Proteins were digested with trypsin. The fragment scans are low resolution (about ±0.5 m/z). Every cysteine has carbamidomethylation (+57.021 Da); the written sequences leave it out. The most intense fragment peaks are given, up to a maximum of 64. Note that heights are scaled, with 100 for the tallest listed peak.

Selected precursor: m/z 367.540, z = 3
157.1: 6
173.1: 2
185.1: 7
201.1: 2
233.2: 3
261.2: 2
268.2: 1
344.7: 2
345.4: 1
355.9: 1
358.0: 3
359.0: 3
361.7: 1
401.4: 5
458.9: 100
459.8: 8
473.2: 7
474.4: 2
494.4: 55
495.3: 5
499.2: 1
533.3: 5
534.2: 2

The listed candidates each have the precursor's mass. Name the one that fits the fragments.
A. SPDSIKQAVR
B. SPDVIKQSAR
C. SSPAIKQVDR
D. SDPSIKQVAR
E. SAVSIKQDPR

Chosen: A (SPDSIKQAVR). b and y ions with a match: 7 for A, 3 for B, 0 for C, 5 for D and 2 for E.

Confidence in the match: 0.99
Peak identities:
458.9 y8++
185.1 b2
473.2 y4
401.4 y7++
358.0 y6++
474.4 y4 iso1